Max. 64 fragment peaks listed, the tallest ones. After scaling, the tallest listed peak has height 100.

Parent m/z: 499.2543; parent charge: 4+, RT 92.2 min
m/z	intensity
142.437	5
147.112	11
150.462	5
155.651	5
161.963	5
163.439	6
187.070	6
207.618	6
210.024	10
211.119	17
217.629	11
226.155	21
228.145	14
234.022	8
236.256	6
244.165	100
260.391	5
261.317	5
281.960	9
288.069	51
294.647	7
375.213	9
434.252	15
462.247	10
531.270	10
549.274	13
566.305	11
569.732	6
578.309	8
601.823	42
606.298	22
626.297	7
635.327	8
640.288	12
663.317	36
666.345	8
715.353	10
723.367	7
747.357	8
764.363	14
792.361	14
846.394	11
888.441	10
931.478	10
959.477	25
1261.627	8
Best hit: ARFSSGGEAMREVQMIPK - toss-up, 50%; alternatively ARFSSGGEAMREVQMLPK - toss-up, 50%
The sequence fits with Ile and with Leu.
Observed mass: 1992.988 Da
Annotated peaks under the best match: y2 244.165; y10^2+ 601.823; b7 663.317; b6 606.298; y2-H2O 226.155; b2-NH3 211.119; a4 434.252; b8 792.361; a8 764.363; b2 228.145; b5 549.274; b12^2+ 640.288; y1 147.112; y9^2+ 566.305; b5-H2O 531.270; b4 462.247; b3 375.213; y11^2+ 666.345; a7 635.327; y13^2+ 723.367; b6-H2O^2+ 294.647; GE internal 187.070

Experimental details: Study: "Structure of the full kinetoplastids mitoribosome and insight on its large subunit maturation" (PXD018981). The study covers Leishmania tarentolae and Trypanosoma cruzi cruzi. Protein digestion was performed with trypsin. Instrument | Q Exactive.